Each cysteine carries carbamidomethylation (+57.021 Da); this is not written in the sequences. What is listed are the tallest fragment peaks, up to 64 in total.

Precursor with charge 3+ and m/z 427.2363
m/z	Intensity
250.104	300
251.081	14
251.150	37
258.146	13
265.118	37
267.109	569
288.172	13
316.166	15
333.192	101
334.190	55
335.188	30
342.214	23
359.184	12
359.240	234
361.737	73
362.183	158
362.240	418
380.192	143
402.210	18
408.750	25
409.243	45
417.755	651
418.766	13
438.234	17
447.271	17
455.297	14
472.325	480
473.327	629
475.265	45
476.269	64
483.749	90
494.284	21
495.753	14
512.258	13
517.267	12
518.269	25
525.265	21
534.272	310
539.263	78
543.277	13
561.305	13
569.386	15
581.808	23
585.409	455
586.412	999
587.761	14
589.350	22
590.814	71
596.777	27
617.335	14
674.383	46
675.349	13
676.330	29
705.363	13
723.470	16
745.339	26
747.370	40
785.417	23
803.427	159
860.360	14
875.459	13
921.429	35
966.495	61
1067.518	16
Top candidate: VITYEERLEK
Chance of being right: 90%
Modifications: none
Formula: C57H94N14O19
Calculated monoisotopic mass: 1278.6820 Da
Precursor error: +4.0 ppm
Share of listed intensity explained: 12%
Bonds covered: 5 of 9
From protein: DNA gyrase subunit B (gyrB, O33367)
Protein positions: 596-605
Species: Myxococcus xanthus
Precursor neutral mass: 1278.687 Da
Order taken from the database: E6-K10
Assignments:
y2-H2O	258.146
y7 2+	483.749
y8-H2O 2+	525.265
y8 2+	534.272
y9-H2O 2+	581.808
y9 2+	590.814
y5	674.383
y6-H2O	785.417
y6	803.427
y7	966.495
Further peaks fit a co-eluting peptide: EHILLAR (2+, m/z 426.26): b2 267.109, y3 359.240, b3 380.192, y4 472.325, y5 585.409

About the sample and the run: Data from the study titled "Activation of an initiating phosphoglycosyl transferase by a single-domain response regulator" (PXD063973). The specimen is from Myxococcus xanthus DK 1622. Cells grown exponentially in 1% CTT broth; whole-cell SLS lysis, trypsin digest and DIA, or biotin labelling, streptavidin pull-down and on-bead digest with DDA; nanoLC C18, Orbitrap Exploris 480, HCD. Experimental condition: strain: DK1622 background; material: cells. Proteins were cut into peptides with trypsin. Spectra were recorded on Orbitrap Exploris 480 using HCD fragmentation.